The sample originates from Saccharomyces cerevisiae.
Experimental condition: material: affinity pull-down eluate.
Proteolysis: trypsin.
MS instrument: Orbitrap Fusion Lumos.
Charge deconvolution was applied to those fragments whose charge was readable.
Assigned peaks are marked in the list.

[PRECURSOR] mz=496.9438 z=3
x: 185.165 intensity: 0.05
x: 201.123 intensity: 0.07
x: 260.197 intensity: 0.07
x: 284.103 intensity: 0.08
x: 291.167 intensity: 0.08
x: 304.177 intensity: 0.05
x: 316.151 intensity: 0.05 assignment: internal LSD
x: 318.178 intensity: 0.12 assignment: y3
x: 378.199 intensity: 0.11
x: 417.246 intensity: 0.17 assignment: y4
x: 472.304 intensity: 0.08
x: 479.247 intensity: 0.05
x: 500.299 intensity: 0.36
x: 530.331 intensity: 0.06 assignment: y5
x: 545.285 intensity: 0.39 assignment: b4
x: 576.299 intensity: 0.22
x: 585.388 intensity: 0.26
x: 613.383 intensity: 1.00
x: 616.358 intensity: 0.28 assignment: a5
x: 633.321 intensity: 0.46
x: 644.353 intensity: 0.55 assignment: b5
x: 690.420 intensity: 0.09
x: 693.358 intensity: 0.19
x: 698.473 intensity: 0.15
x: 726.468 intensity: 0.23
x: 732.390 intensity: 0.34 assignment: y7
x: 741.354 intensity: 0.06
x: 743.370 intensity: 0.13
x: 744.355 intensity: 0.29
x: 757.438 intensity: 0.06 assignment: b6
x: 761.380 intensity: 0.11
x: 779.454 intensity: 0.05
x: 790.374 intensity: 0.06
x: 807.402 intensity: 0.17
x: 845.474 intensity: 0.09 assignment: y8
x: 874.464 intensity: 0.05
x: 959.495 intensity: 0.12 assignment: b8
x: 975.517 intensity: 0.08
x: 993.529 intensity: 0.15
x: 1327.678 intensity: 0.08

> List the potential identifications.
YRPQVLSDIVGNK, probability 99%

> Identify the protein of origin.
Replication factor C subunit 4 (RFC4, P40339), residues 15 to 27.

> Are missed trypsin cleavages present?
No site was missed.